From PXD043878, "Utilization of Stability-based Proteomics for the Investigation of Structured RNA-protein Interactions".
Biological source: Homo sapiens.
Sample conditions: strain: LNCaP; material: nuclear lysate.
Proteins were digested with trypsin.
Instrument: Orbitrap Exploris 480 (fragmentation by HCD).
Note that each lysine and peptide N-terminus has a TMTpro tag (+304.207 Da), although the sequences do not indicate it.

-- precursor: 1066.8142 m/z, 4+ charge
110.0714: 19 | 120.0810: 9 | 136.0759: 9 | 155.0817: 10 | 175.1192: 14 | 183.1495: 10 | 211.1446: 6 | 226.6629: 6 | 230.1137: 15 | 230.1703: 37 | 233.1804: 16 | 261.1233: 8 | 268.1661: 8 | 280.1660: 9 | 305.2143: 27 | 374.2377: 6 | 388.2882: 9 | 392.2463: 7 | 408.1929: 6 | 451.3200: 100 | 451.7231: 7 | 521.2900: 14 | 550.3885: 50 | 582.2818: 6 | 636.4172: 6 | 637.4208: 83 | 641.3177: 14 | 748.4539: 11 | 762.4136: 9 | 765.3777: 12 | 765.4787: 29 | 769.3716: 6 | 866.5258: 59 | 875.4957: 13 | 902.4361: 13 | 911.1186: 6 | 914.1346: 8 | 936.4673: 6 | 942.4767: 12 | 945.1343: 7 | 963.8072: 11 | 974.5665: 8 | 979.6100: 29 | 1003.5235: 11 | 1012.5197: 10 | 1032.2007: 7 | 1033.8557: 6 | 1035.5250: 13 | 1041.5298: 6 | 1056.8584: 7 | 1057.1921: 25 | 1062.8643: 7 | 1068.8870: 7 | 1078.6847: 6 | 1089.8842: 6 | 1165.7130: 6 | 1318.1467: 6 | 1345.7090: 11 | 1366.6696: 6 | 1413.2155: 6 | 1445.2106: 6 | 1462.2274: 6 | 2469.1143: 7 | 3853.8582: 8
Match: SEM[+15.9949]TPEELQKREEEEFNTGPLSVLTQSVK, fairly confident
Modified residues: oxidation on M3 | Calculated mass: 4263.2402 Da | Precursor error: -2.9 ppm | Matched intensity: 57% | Backbone bonds with an ion: 13 of 28 | Protein's organism: Homo sapiens | Measured neutral mass: 4263.228 Da
Peak identities: 120.0810 [F immonium] | 155.0817 [GP internal] | 183.1495 [PL-CO internal] | 211.1446 [PL internal] | 230.1137 [TQ internal] | 268.1661 [GPL internal] | 305.2143 [whole tag] | 374.2377 [y4-H2O²⁺] | 392.2463 [b1] | 451.3200 [y1] | 521.2900 [b2] | 550.3885 [y2] | 637.4208 [y3] | 748.4539 [y4-NH3] | 765.4787 [y4] | 769.3716 [b4] | 866.5258 [y5] | 911.1186 [b17³⁺] | 963.8072 [b19³⁺] | 979.6100 [y6] | 1033.8557 [b21³⁺] | 1062.8643 [b22³⁺] | 1078.6847 [y7] | 1165.7130 [y8] | 1445.2106 [b19²⁺]